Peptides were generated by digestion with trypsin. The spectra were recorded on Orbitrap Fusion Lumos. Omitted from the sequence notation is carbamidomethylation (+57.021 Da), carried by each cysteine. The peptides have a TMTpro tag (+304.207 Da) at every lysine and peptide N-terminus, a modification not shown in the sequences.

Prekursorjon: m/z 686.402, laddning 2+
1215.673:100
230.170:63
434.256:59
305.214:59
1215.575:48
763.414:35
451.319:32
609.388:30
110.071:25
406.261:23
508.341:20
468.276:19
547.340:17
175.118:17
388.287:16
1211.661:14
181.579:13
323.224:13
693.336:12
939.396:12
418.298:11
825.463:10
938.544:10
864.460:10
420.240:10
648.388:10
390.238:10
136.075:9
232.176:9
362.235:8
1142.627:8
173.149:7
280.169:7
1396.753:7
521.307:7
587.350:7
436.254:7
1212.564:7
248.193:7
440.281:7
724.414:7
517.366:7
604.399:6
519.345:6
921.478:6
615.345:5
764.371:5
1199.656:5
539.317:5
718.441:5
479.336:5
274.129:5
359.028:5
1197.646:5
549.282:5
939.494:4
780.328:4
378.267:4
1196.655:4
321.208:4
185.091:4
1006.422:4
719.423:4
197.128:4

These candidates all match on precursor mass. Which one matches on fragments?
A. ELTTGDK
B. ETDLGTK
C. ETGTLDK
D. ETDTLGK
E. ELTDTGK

It is E, ELTDTGK.

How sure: confident
Annotated peaks: 434.256 -> b1, 305.214 -> whole tag, 763.414 -> b4, 451.319 -> y1, 609.388 -> y3, 406.261 -> a1, 508.341 -> y2, 547.340 -> b2, 825.463 -> y5, 938.544 -> y6, 864.460 -> b5, 648.388 -> b3, 724.414 -> y4, 519.345 -> a2, 921.478 -> b6